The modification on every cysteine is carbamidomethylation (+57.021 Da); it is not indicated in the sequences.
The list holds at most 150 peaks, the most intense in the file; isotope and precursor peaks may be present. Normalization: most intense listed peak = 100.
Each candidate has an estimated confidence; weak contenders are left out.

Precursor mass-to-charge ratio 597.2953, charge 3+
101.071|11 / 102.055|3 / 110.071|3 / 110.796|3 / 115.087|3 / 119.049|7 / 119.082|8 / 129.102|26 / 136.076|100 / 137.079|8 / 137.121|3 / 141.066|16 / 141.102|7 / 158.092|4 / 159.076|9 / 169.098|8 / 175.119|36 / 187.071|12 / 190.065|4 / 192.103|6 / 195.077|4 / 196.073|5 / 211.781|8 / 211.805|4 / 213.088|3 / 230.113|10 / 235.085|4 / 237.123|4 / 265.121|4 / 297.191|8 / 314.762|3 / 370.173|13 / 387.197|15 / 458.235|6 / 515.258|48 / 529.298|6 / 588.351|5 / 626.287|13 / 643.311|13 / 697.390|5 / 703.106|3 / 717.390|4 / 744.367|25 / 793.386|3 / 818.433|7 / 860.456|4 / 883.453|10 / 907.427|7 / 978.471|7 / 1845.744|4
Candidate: ADPAKGETLYTQGAPDR, confident, 99%
PTMs: none
Chemical formula: C76H120N22O28
Precursor error: -0.1 ppm
Explained intensity: 71%
From protein: C-type cytochrome (H16_A3451, Q0K652)
Protein positions: 34-50
Protein's organism: Cupriavidus necator
Order taken from the database: A1-D2, P3-L9, P15-D16
Peaks accounted for: 136.076 (imm. Y), 515.258 (y5), 175.119 (y1), 744.367 (y7), 387.197 (y3), 643.311 (y6), 370.173 (y3-NH3), 626.287 (y6-NH3), 187.071 (b2), 101.071 (imm. Q), 883.453 (b9), 230.113 (int TQ), 159.076 (a2), 169.098 (int PA), 137.079 (imm. Y iso1), 297.191 (int PAK), 141.102 (int PA-CO), 907.427 (y8), 458.235 (y4), 237.123 (int YT-CO), 158.092 (y1-NH3), 265.121 (int YT), 213.088 (int DP), 102.055 (imm. E)

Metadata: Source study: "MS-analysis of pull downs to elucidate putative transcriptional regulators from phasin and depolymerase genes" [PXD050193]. Taxonomy: Cupriavidus necator H16. Promoter pull-down assays with crude protein extracts of a Ralstonia eutropha (Cupriavidus necator) H16-derived PHA copolymer-producing strain were used to find putative transcriptional regulators of the phasin gene phaP1 and the depolymerase genes phaZ3 and phaZ5. Extracts came from the growth phase (24 h, basal PHA) and the PHA-accumulation phase (72 h) on canola oil. Sample details: strain: Re2058/pCB113 (derived from H16); material: promoter pull-down eluate from crude protein extract; medium: mineral salts medium with canola oil and urea; treatment: promoter DNA pull-down. The peptides result from digestion with trypsin. Acquisition was done on Q Exactive HF. The software merged each recognised isotope cluster into one peak at charge 1.